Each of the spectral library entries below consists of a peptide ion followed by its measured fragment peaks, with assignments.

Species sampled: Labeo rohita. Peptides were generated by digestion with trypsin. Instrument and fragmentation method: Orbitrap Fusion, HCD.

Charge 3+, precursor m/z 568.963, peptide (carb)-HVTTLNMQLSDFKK
```
* 101.070  193 imm(Q)
* 104.052  552 imm(M)
* 110.070  318 imm(H)
* 120.080  482 imm(F)
* 129.101  985 y1-H2O
* 130.085  202 y1-NH3
* 136.075  892
* 143.117  168
* 147.112  417 y1
* 153.076  304 a1
* 159.090  193
* 173.462  191
* 173.481  246
* 175.118  138
* 181.071  427 b1
* 187.143  162
* 199.179  169
* 201.122  323 internal VT
* 228.133  140 internal LN
* 229.117  154
* 260.105  154 internal MQ
* 275.206  189 y2
* 276.169  211 internal FK
* 280.138  325 b2
* 310.174  250
* 381.185  172 b3
* 422.274  317 y3
* 424.730  138 y7-NH3 2+
* 427.745  193
* 446.212  229
* 461.244  342
* 464.223  544 b4-H2O
* 465.215  172
* 482.234  275 b4
* 537.299  138 y4
* 551.311  148
* 552.311  150
* 560.299  141
* 566.249  144
* 572.304  249
* 577.305  335 b5-H2O
* 595.314  140 b5
* 615.780  221
* 616.774  142
* 622.352  145
* 624.331  877 y5
* 666.347  296
* 685.379  203
* 685.855  177
* 692.337  295 b6-NH3
* 709.357  761 b6
* 720.831  143
* 721.332  146
* 735.371  147
* 737.413  999 y6
* 739.381  262
* 739.869  224
* 756.422  207
* 840.397  141 b7
* 848.446  445 y7-NH3
* 854.482  263
* 865.473  358 y7
* 996.508  264 y8
* 1110.552  176 y9
```
Match confidence: very likely, 90%

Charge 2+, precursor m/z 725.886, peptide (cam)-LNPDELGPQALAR
```
* 102.054  22 imm(E)
* 110.070  19
* 120.080  47
* 129.101  42
* 129.620  19
* 129.732  18
* 136.074  53
* 143.117  548 a1
* 145.060  19
* 147.112  29
* 159.090  38
* 173.054  68
* 173.464  85
* 173.483  55
* 175.118  44 y1
* 185.090  23 internal PD-CO
* 198.122  330
* 199.179  18
* 211.106  36
* 212.138  24
* 213.085  61 internal PD
* 217.082  25
* 240.133  171
* 246.154  25 y2
* 257.159  33 a2
* 272.122  106
* 285.154  275 b2
* 342.127  102 internal PDE
* 343.159  120
* 359.237  25 y3
* 427.218  18
* 430.276  27 y4
* 446.226  17
* 455.209  49 internal PDEL
* 456.239  21
* 463.244  20
* 512.227  18
* 583.808  124 y11 2+
* 592.221  21
* 623.806  30
* 626.282  29 b5
* 632.313  20 y12-NH3 2+
* 655.384  102 y6
* 677.378  17
* 712.405  350 y7
* 808.383  17
* 825.489  139 y8
* 893.451  18
* 897.413  20
* 907.467  22
* 936.505  20
* 954.527  152 y9
* 964.496  19
* 976.476  18
* 994.492  71
* 1069.555  78 y10
* 1107.576  23
* 1148.587  20 y11-H2O
* 1149.574  26 y11-NH3
* 1166.605  999 y11
* 1167.303  17
* 1280.638  46 y12
* 1281.660  35
* 1291.614  75
```
Match confidence: very likely, 85%

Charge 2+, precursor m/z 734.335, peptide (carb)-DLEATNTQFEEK
```
* 101.070  31 imm(Q)
* 102.054  52 imm(E)
* 108.943  32
* 110.070  58
* 120.080  112 imm(F)
* 125.683  39
* 127.085  43
* 128.679  35
* 129.094  31
* 129.101  313 y1-H2O
* 130.064  57
* 130.085  62 y1-NH3
* 131.044  51 a1
* 136.074  131
* 140.982  37
* 143.041  34
* 147.112  128 y1
* 158.677  42
* 159.038  52 b1
* 159.090  70
* 162.824  47
* 173.457  76
* 173.472  999
* 175.118  81
* 199.178  53
* 201.122  118
* 208.730  47
* 211.147  51
* 215.138  69 internal LE-CO
* 216.098  67 internal TN
* 229.090  48
* 229.115  95
* 243.132  244 internal LE
* 244.129  72 a2
* 244.164  53
* 249.157  61
* 258.143  94 y2-H2O
* 272.122  455 b2
* 273.120  54
* 276.155  67 y2
* 279.554  57
* 342.141  56
* 358.155  69
* 366.369  51
* 387.183  89 y3-H2O
* 401.163  372 b3
* 404.109  52
* 405.194  81 y3
* 439.178  46
* 472.197  110 b4
* 552.263  189 y4
* 663.306  72 y5-NH3
* 680.323  69 y5
* 681.321  71
* 781.359  129 y6
* 782.372  135
* 895.413  235 y7
* 979.415  109 y8-NH3
* 996.456  381 y8
* 1049.458  96
* 1050.479  100 y9-NH3
* 1067.492  390 y9
* 1196.538  136 y10
```
Match confidence: very likely, 85%

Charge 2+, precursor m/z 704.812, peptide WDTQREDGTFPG
```
* 101.070  65 imm(Q)
* 120.080  193 imm(F)
* 129.101  38
* 136.075  211
* 147.112  70
* 159.091  91 imm(W)
* 173.091  999 y2
* 173.465  80
* 175.118  42
* 185.164  66
* 213.158  59
* 214.154  309
* 242.149  84
* 299.137  153
* 299.170  30
* 310.174  215
* 311.173  35
* 320.159  83 y3
* 327.132  129
* 367.232  121
* 395.227  197
* 423.260  41
* 466.250  43
* 510.240  27
* 511.251  34
* 536.228  34 b9-H2O 2+
* 537.287  84
* 538.288  101
* 559.346  26
* 652.310  58
* 653.313  76
* 673.384  36
* 687.327  68
* 765.398  61
* 766.399  116
* 810.356  41
* 869.505  211
* 879.480  45
* 880.487  58
* 907.419  34
* 931.384  88 b7
* 935.412  35
* 979.529  29
* 980.523  99
* 981.529  142
* 983.545  107
* 988.412  27 b8
* 1045.438  62
* 1061.457  44 a9
* 1071.445  100 b9-H2O
* 1079.597  35
* 1080.599  98
* 1089.453  148 b9
* 1097.502  46
* 1107.505  39 y10
* 1151.577  32
* 1168.622  166
* 1192.499  72
* 1196.569  40
* 1208.523  302 a10
* 1218.506  36 b10-H2O
* 1219.496  44 b10-NH3
* 1222.527  37 y11
* 1236.519  406 b10
```
Match confidence: near certain, 99%